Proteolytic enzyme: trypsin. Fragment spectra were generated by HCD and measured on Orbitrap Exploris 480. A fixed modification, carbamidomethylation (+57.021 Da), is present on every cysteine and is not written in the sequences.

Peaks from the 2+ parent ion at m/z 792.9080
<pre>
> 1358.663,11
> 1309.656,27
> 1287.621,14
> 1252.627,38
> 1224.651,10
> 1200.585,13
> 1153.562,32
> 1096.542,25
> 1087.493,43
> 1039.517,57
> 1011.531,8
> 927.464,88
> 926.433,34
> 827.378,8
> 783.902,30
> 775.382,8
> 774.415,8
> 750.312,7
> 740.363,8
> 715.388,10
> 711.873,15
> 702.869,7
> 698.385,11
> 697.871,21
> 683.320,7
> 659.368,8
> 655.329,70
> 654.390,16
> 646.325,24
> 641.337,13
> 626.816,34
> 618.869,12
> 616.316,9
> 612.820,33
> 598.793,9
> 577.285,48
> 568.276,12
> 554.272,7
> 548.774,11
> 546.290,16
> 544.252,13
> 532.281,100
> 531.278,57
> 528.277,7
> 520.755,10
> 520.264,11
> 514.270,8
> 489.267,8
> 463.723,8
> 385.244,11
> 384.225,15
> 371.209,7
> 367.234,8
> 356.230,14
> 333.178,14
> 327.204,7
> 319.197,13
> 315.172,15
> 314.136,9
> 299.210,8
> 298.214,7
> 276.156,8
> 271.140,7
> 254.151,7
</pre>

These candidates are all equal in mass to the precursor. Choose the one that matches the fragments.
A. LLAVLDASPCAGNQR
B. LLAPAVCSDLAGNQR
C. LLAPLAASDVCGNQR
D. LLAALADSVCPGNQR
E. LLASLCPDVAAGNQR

E: LLASLCPDVAAGNQR.

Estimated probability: 99%
Explained peaks: {"298.21": "b3", "367.23": "b4-18", "385.24": "b4", "544.25": "y10^2", "616.32": "y6", "715.39": "y7", "783.90": "precursor-18^2", "927.46": "y9", "1087.49": "y10", "1200.59": "y11", "1287.62": "y12", "1358.66": "y13"}